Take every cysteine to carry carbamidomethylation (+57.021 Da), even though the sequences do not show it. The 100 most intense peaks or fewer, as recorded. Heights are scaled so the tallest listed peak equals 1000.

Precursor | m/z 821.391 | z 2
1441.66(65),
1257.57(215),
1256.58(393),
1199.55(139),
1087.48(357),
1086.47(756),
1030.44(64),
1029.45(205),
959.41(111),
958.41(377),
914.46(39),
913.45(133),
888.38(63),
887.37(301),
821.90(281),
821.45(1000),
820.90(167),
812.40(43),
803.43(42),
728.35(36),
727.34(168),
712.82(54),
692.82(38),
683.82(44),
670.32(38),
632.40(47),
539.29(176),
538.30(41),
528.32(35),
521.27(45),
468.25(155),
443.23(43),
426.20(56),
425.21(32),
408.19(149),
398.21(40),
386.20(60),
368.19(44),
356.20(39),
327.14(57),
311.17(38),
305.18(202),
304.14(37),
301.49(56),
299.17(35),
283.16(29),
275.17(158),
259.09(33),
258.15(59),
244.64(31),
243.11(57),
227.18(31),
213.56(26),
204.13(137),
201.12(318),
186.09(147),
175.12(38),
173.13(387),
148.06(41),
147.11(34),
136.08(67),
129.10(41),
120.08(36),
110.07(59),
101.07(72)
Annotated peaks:
mz,ion
101.07,Imm-Q
129.10,y1-H2O
136.08,Imm-Y
147.11,y1
173.13,a2
186.09,int. GQ
201.12,b2
204.13,y2
243.11,int. GQG
258.15,b3
299.17,int. LGQ
305.18,y3
356.20,int. LGQG
368.19,b4-H2O
386.20,b4
425.21,b5-H2O
426.20,b5-NH3
443.23,b5
468.25,y4
521.27,y5-H2O
538.30,b6-H2O
539.29,y5
670.32,y6
683.82,y14-H2O++
692.82,y14++
712.82,y15-NH3++
727.34,y7
728.35,y7 M+1
812.40,precursor-H2O++
887.37,y8
888.38,y8 M+1
958.41,y9
959.41,y9 M+1
1029.45,y10
1086.47,y11
1087.48,y11 M+1
1199.55,y12
1256.58,y13
1441.66,y15
Suggested sequence: SLGQGLGAACGMAYTGK (confident, 99%)
PTMs: only the fixed ones
Elemental formula: C68H112N20O23S2
Theoretical neutral mass: 1640.7651 Da
Share of listed intensity explained: 65%
Bonds covered: 15 of 16
Precursor neutral mass: 1640.767 Da
Residues the ladder does not order: S1-L2

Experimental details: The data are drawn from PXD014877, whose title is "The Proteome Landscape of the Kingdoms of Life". Sample conditions: organism: Gallus gallus; fraction: high-pH fraction 7. The protein sample was treated with trypsin for digestion. Measured on Q Exactive (HCD).